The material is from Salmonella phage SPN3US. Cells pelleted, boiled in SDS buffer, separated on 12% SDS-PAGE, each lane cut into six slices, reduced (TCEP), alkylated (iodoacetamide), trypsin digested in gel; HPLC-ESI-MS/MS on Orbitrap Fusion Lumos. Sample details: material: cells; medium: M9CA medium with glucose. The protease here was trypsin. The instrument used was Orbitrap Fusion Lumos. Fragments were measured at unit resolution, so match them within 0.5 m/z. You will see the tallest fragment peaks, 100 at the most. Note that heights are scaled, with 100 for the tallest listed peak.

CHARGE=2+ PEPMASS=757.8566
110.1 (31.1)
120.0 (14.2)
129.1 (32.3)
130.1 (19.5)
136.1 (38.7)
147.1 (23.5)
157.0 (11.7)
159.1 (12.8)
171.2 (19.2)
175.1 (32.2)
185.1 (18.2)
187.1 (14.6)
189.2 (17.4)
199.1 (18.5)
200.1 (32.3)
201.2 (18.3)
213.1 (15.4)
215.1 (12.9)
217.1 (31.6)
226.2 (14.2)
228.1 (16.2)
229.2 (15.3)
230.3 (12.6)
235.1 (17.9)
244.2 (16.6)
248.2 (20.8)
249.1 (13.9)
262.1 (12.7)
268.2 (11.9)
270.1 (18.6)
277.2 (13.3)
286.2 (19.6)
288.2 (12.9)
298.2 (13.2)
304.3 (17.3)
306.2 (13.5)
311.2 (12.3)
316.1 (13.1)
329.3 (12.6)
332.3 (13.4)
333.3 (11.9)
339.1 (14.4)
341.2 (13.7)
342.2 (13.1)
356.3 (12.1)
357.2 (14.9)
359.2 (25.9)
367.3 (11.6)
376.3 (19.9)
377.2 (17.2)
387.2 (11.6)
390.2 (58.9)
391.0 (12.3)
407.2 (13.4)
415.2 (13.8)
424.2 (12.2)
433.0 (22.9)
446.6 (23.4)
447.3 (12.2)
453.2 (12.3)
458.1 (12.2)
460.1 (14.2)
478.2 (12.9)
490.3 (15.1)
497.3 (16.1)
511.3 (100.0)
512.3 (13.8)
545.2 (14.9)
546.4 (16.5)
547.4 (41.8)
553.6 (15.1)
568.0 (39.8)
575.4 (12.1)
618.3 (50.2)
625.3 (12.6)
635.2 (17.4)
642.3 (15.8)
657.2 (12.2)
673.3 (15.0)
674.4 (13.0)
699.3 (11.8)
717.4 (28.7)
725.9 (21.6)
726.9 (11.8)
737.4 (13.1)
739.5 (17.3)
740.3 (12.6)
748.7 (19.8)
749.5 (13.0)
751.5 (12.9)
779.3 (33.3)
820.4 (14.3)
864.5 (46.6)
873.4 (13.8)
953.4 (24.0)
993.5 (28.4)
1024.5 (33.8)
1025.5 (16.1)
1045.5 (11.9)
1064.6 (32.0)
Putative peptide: SESM[+15.9949]AEFVAGLETK
Match probability: 0.99
Molecular formula: C64H103N15O25S | Monoisotopic mass: 1513.6970 Da | Mass error: +1.1 ppm | Backbone bonds with an ion: 12 of 13 | Protein: Putative DNA-directed RNA polymerase beta' subunit (SPN3US_0035, G5DEC8) | Position in protein: 532-545 | Organism: Salmonella phage | Observed mass: 1513.699 Da
Matched peaks: 120.0 immonium F, 129.1 y1-H2O, 147.1 y1, 199.1 b2-H2O, 217.1 b2, 248.2 y2, 286.2 b3-H2O, 304.3 b3, 359.2 y3-H2O or y7 2+, 377.2 y3, 490.3 y4, 547.4 y5, 618.3 y6, 717.4 y7, 864.5 y8, 993.5 y9, 1064.6 y10